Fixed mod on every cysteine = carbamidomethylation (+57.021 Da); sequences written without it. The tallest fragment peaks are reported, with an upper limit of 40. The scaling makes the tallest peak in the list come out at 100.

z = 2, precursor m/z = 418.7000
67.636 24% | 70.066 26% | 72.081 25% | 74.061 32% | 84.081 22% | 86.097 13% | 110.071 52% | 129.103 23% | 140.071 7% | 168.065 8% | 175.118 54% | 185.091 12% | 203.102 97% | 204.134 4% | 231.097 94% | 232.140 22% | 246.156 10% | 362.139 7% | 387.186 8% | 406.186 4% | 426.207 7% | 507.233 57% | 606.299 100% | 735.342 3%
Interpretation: TEVTCAR [confident]
Theoretical neutral mass: 835.3858 Da; Precursor error: -0.4 ppm; Matched intensity: 67%; Bonds covered: 6 of 6; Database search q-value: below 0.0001; From protein: Peptide methionine sulfoxide reductase MsrB (msrB, Q88LQ6); Position in protein: 92-98; Species: Pseudomonas putida; Neutral mass: 835.385 Da; Order not fixed by the main ion series: none
Matched peaks:
67.636 24% ? | 70.066 26% ? | 72.081 25% imm(V) | 74.061 32% a1 | 84.081 22% ? | 86.097 13% ? | 110.071 52% ? | 129.103 23% ? | 140.071 7% ? | 168.065 8% ? | 175.118 54% y1 | 185.091 12% ? | 203.102 97% a2 | 204.134 4% ? | 231.097 94% b2 | 232.140 22% ? | 246.156 10% y2 | 362.139 7% ? | 387.186 8% ? | 406.186 4% y3 | 426.207 7% ? | 507.233 57% y4 | 606.299 100% y5 | 735.342 3% y6

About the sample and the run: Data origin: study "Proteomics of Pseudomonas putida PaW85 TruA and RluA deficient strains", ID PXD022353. The analysed material came from Pseudomonas putida KT2440. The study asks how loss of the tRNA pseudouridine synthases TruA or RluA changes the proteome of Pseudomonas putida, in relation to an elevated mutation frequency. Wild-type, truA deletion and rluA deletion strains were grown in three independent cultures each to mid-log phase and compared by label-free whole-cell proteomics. Recorded for this sample: strain: PaW85 (KT2440 isogenic); material: whole cells; genotype: truA deletion; medium: M9 glucose + casamino acids; time: mid-log phase. Enzymatic digestion was performed using trypsin. For these measurements the instrument was LTQ Orbitrap XL.